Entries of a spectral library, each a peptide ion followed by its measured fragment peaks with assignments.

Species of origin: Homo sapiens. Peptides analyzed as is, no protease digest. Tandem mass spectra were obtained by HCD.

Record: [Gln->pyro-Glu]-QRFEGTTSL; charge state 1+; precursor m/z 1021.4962
-----
113.496: 1657
113.506: 619
120.081: 492 "immonium F"
146.554: 261
178.248: 191
178.268: 1064
185.092: 218
189.088: 207
219.134: 449 "y_2"
240.146: 334 "a_2"
242.114: 376
251.114: 334
268.140: 1462 "b_2"
277.118: 755
320.181: 284 "y_3"
329.147: 219
334.140: 711 "internal FEG"
353.144: 239
370.189: 309
385.210: 197
387.214: 198 "a_3"
398.182: 1436
415.209: 383 "b_3"
460.236: 200 "y_5-H2O"
516.259: 775 "a_4"
527.227: 739 "b_4-NH3"
544.251: 3046 "b_4"
584.245: 661 "b_5-NH3"
601.274: 282 "b_5"
619.283: 190
639.288: 235
657.304: 564
667.284: 439
674.326: 266 "a_6"
685.299: 552 "b_6-NH3"
702.321: 245 "b_6"
731.353: 190
750.318: 345
759.341: 322
768.339: 625
775.374: 271 "a_7"
803.369: 328 "b_7"
821.385: 347
837.358: 183
846.385: 199
855.360: 357
862.407: 430 "a_8"
864.381: 608
872.395: 212 "b_8-H2O"
873.463: 175
890.392: 770 "b_8"
900.529: 191
907.424: 198
908.411: 10000
918.529: 231
933.441: 180
957.499: 423
959.460: 457
977.469: 2882
979.471: 183
985.522: 352
991.487: 326
1002.559: 386
1003.480: 2681 "prec-H2O"
-----
Est. probability: 0.99